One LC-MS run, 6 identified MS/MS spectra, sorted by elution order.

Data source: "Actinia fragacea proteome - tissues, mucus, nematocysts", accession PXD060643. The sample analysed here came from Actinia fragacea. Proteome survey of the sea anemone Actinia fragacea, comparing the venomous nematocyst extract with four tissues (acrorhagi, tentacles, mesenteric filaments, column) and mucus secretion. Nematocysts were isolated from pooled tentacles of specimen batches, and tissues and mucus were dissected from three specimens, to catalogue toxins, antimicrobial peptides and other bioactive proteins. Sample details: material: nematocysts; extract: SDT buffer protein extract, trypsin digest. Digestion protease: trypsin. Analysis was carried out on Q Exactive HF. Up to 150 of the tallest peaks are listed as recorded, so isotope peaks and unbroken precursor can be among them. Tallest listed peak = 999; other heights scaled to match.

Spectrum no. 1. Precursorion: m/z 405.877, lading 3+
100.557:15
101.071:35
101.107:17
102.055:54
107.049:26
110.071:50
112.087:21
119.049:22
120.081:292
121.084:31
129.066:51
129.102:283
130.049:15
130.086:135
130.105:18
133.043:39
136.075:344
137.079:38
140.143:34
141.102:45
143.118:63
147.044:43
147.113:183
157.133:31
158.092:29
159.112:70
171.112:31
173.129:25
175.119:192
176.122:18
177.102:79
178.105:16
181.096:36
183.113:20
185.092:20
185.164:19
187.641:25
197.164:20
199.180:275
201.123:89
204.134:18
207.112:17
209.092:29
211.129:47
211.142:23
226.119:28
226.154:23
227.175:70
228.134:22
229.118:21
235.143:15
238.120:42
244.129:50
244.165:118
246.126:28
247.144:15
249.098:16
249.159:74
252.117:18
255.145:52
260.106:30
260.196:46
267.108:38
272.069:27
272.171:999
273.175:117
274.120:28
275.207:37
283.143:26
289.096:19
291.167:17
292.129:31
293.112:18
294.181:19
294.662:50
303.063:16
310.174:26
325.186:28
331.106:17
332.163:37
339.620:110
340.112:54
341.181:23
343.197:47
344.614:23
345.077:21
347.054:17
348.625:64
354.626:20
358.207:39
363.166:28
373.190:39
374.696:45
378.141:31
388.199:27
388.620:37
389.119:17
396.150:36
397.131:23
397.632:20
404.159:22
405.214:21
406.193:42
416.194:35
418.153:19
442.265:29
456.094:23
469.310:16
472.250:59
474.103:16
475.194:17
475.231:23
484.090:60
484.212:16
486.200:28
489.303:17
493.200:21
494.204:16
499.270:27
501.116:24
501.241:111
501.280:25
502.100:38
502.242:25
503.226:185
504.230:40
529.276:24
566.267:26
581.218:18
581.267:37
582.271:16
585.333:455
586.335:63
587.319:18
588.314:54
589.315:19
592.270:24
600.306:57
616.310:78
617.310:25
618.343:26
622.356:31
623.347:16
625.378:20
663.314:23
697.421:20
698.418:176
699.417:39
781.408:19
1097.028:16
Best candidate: DKVC[Carbamidomethyl]IVNDPR
Probability: 99%
Intensity explained: 29% | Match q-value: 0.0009 | Order not fixed by the main ion series: D1-K2, N7-D8
Marked peaks: [(272.171, "y2"), (175.119, "y1"), (503.226, "b4"), (273.175, "y2 M+1"), (501.241, "y4"), (616.310, "b5"), (600.306, "y5"), (588.314, "a5"), (255.145, "y2-NH3"), (244.129, "b2"), (343.197, "b3"), (504.230, "b4 M+1"), (133.043, "immonium C(cam)"), (373.190, "internal-VC[Carbamidomethyl]I"), (158.092, "y1-NH3"), (486.200, "b4-NH3"), (325.186, "b3-H2O"), (226.119, "b2-H2O"), (388.199, "internal-KVC[Carbamidomethyl]"), (502.242, "y4 M+1"), (617.310, "b5 M+1"), (475.231, "a4"), (112.087, "immonium R-NH3"), (589.315, "a5 M+1"), (176.122, "y1 M+1"), (252.117, "b4++"), (101.107, "immonium K"), (484.212, "y4-NH3")]

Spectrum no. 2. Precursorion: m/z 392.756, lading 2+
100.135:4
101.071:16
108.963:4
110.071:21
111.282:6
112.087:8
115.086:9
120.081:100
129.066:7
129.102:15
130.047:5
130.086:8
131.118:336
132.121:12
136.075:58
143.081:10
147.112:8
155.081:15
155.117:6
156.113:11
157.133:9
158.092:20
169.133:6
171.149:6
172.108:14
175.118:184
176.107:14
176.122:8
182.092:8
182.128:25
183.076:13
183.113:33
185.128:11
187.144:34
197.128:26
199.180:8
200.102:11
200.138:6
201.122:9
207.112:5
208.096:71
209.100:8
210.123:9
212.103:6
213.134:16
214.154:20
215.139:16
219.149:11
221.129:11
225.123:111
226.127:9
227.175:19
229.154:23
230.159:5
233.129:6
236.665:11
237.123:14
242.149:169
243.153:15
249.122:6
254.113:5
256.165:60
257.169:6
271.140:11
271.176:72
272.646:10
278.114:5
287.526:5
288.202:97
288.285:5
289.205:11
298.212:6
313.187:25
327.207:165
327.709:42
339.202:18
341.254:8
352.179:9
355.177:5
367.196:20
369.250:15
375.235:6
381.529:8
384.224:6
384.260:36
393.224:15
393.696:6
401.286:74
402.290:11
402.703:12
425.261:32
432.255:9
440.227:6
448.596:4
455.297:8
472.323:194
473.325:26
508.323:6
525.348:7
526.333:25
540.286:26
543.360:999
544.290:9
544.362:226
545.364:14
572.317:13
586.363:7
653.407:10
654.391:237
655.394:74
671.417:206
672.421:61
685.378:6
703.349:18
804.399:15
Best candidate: LQAALLR
Probability: 99%
Intensity explained: 68% | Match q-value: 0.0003 | Order not fixed by the main ion series: none
Marked peaks: [(543.360, "y5"), (654.391, "y6-NH3"), (544.362, "y5 M+1"), (671.417, "y6"), (472.323, "y4"), (175.118, "y1"), (242.149, "b2"), (225.123, "b2-NH3"), (288.202, "y2"), (401.286, "y3"), (655.394, "y6-NH3 M+1"), (271.176, "y2-NH3"), (672.421, "y6 M+1"), (256.165, "internal-AAL"), (384.260, "y3-NH3"), (473.325, "y4 M+1"), (526.333, "y5-NH3"), (313.187, "b3"), (158.092, "y1-NH3"), (214.154, "a2"), (367.196, "b4-NH3"), (227.175, "internal-LL"), (101.071, "immonium Q"), (243.153, "b2 M+1"), (369.250, "internal-AALL"), (545.364, "y5 M+2"), (172.108, "internal-QA-CO"), (236.665, "y4++"), (402.290, "y3 M+1"), (200.102, "internal-QA"), (289.205, "y2 M+1"), (185.128, "internal-AL"), (271.140, "internal-QAA"), (143.081, "internal-AA"), (115.086, "internal-AA-CO"), (226.127, "b2-NH3 M+1"), (157.133, "internal-AL-CO"), (199.180, "internal-LL-CO"), (176.122, "y1 M+1"), (112.087, "immonium R-NH3"), (455.297, "y4-NH3"), (257.169, "internal-AAL M+1"), (384.224, "b4"), (298.212, "internal-ALL")]

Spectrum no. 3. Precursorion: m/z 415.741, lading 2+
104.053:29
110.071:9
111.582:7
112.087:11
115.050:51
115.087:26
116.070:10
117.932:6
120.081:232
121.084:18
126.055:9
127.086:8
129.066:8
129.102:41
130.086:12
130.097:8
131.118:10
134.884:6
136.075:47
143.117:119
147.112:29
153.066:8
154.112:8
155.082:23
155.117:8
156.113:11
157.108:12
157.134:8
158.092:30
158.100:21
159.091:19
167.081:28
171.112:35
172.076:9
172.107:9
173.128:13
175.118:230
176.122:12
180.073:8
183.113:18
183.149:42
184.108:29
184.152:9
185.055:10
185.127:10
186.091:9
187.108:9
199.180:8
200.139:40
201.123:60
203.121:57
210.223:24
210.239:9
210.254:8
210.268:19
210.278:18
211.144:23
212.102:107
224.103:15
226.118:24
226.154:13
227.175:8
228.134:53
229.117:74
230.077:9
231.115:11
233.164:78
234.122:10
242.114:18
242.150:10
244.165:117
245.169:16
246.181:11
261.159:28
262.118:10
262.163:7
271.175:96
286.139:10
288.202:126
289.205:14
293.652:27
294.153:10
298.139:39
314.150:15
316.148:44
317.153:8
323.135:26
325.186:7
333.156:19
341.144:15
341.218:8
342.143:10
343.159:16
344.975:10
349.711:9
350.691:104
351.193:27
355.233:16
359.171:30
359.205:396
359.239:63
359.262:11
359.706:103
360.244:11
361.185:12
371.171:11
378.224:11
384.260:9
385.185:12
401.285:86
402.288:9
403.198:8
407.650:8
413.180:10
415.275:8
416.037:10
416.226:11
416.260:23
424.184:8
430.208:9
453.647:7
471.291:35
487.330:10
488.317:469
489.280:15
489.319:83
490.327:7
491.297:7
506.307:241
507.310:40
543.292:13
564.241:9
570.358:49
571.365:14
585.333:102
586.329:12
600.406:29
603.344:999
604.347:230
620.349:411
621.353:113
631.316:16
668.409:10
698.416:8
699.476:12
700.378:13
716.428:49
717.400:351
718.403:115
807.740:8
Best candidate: GGIDSILR
Probability: 99%
Intensity explained: 45% | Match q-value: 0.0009 | Order not fixed by the main ion series: none
Marked peaks: [(603.344, "y5"), (488.317, "y4"), (604.347, "y5 M+1"), (175.118, "y1"), (288.202, "y2"), (143.117, "internal-GI-CO"), (585.333, "y5-H2O"), (271.175, "y2-NH3"), (401.285, "y3"), (489.319, "y4 M+1"), (229.117, "internal-ID"), (201.123, "internal-SI"), (228.134, "b3"), (115.050, "b2"), (716.428, "y6"), (316.148, "internal-IDS"), (200.139, "a3"), (298.139, "internal-IDS-H2O"), (471.291, "y4-NH3"), (171.112, "internal-GI"), (158.092, "y1-NH3"), (183.113, "internal-SI-H2O"), (343.159, "b4"), (289.205, "y2 M+1"), (173.128, "internal-SI-CO"), (176.122, "y1 M+1"), (157.108, "y1-H2O"), (378.224, "y7-H2O++"), (112.087, "immonium R-NH3"), (286.139, "internal-GID"), (349.711, "y6-H2O++"), (402.288, "y3 M+1"), (384.260, "y3-NH3"), (227.175, "internal-IL"), (317.153, "internal-IDS M+1"), (199.180, "internal-IL-CO"), (698.416, "y6-H2O"), (490.327, "y4 M+2")]

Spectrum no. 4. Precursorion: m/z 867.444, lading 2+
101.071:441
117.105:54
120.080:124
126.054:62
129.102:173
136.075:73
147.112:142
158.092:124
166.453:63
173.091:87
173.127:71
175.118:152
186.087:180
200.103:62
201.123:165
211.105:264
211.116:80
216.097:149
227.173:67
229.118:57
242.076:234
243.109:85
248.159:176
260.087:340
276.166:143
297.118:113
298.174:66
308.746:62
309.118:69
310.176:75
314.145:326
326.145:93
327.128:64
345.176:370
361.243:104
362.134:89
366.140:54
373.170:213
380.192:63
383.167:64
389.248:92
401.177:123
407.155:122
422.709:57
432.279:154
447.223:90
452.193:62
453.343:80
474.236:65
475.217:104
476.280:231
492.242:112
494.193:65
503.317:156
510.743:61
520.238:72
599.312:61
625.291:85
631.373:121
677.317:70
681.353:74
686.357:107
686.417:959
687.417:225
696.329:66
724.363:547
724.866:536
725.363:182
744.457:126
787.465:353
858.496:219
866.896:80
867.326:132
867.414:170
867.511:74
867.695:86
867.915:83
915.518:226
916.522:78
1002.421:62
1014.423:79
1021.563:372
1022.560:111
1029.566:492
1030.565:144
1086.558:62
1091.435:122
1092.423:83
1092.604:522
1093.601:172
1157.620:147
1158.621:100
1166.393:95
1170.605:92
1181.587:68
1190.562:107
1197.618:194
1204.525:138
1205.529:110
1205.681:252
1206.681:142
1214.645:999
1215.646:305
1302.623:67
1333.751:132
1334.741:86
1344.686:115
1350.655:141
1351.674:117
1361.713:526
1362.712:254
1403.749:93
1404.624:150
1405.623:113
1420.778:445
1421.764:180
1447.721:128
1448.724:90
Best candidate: GSDIFGQNQTPLSLTR
Probability: 99%
Intensity explained: 41% | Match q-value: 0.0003 | Order not fixed by the main ion series: G1-D3, P11-L12
Marked peaks: [(1214.645, "y11"), (686.417, "y6"), (1361.713, "y12"), (1029.566, "y9"), (101.071, "immonium Q"), (345.176, "a4"), (787.465, "y7"), (260.087, "b3"), (1215.646, "y11 M+1"), (1362.712, "y12 M+1"), (242.076, "b3-H2O"), (476.280, "y4"), (915.518, "y8"), (687.417, "y6 M+1"), (373.170, "b4"), (1197.618, "y11-NH3"), (175.118, "y1"), (1157.620, "y10"), (1030.565, "y9 M+1"), (276.166, "y2"), (158.092, "y1-NH3"), (120.080, "immonium F"), (1344.686, "y12-NH3"), (492.242, "a5"), (1158.621, "y10 M+1"), (389.248, "y3"), (916.522, "y8 M+1"), (520.238, "b5"), (298.174, "internal-PLS"), (599.312, "y11-NH3++")]

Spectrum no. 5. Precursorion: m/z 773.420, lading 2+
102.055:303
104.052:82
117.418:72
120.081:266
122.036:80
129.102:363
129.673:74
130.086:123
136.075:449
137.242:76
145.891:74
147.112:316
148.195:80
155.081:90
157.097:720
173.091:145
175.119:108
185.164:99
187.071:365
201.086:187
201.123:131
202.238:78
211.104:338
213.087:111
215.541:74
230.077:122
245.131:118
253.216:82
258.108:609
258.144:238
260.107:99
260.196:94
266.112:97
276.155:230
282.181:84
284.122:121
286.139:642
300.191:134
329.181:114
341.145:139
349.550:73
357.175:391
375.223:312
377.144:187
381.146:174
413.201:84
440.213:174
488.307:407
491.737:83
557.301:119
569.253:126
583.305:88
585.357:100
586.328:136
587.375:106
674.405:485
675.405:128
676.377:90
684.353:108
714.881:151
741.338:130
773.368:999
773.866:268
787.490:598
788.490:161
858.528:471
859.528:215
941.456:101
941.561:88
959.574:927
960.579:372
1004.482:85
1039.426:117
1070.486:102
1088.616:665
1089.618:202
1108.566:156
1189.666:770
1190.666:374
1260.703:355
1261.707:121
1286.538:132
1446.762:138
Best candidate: VGEATETALSVLVEK
Probability: 99%
Intensity explained: 69% | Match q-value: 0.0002 | Order not fixed by the main ion series: none
Marked peaks: [(959.574, "y9"), (1189.666, "y11"), (157.097, "b2"), (1088.616, "y10"), (286.139, "b3"), (258.108, "internal-GEA"), (787.490, "y7"), (674.405, "y6"), (858.528, "y8"), (488.307, "y4"), (357.175, "b4"), (1190.666, "y11 M+1"), (960.579, "y9 M+1"), (187.071, "internal-GE"), (129.102, "a2"), (1260.703, "y12"), (147.112, "y1"), (375.223, "y3"), (102.055, "immonium E"), (258.144, "a3"), (276.155, "y2"), (859.528, "y8 M+1"), (1089.618, "y10 M+1"), (201.086, "internal-EA"), (440.213, "b5-H2O"), (788.490, "y7 M+1"), (714.881, "y14-H2O++"), (173.091, "internal-AT"), (1446.762, "y14"), (586.328, "y11-H2O++"), (300.191, "internal-LSV"), (201.123, "internal-LS"), (741.338, "b8-H2O"), (675.405, "y6 M+1"), (569.253, "b6-H2O"), (130.086, "y1-NH3"), (1261.707, "y12 M+1"), (329.181, "a4"), (587.375, "y5"), (941.456, "b10-H2O"), (155.081, "internal-AT-H2O"), (941.561, "y9-H2O"), (282.181, "internal-LSV-H2O")]

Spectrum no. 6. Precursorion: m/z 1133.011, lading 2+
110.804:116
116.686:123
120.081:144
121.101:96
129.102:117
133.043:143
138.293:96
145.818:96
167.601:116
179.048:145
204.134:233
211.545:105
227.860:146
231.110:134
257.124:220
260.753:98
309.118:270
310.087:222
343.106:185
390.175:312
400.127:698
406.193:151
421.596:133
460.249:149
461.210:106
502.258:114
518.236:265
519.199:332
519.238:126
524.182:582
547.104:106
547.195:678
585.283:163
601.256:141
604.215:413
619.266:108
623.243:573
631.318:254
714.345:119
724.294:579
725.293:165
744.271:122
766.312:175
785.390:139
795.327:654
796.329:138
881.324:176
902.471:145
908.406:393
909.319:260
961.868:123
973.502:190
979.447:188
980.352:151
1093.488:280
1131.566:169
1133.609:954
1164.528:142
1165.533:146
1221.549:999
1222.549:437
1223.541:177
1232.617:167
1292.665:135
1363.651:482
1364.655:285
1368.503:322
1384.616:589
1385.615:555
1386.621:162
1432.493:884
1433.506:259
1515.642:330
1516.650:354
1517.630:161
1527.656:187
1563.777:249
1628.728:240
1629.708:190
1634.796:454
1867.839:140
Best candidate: FTTESALMYGANALATGC[Carbamidomethyl]SDGK
Probability: 99%
Intensity explained: 38% | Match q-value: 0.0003 | Order not fixed by the main ion series: F1-A6, G17-C18, S19-D20, G21-K22
Marked peaks: [(1221.549, "y13"), (795.327, "y8"), (1384.616, "y14"), (724.294, "y7"), (623.243, "y6"), (1385.615, "y14 M+1"), (1222.549, "y13 M+1"), (908.406, "y9"), (1516.650, "y15 M+1"), (1515.642, "y15"), (1093.488, "y11"), (1628.728, "y16"), (204.134, "y2"), (257.124, "internal-ANA"), (979.447, "y10"), (725.293, "y7 M+1"), (1386.621, "y14 M+2"), (406.193, "y4"), (1165.533, "y12 M+1"), (120.081, "immonium F"), (133.043, "immonium C(cam)"), (1164.528, "y12"), (796.329, "y8 M+1"), (231.110, "b2-H2O"), (129.102, "y1-H2O"), (619.266, "b6-H2O")]